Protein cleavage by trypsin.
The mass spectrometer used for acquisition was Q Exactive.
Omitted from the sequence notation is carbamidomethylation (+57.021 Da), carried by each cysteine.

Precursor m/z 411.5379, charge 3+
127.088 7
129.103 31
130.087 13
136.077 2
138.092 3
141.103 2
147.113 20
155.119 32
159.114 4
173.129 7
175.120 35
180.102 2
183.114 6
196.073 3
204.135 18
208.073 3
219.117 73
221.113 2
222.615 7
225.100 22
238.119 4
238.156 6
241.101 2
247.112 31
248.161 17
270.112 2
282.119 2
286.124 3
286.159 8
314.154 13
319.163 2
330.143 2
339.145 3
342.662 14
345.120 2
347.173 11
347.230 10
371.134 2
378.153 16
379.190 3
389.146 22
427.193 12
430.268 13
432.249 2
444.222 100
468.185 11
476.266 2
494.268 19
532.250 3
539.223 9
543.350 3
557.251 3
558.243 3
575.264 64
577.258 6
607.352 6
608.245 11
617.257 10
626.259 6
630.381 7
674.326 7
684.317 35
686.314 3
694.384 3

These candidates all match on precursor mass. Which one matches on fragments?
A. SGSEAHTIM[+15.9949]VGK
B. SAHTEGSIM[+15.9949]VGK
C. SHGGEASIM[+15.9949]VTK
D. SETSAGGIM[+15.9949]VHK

Which one? C, SHGGEASIM[+15.9949]VTK. A count of matched b and y ions gives 2 for A, 2 for B, 13 for C and 1 for D.

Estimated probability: 0.99
Annotation: y1-H2O 129.103, y1-NH3 130.087, y1 147.113, b2 225.100, y2 248.161, b6^2 270.112, b3 282.119, b4 339.145, y3 347.230, y4-CH4SO 430.268, b5 468.185, y4 494.268, b6 539.223, y5-CH4SO 543.350, y5 607.352, b7-H2O 608.245, b7 626.259, y6-CH4SO 630.381, y6 694.384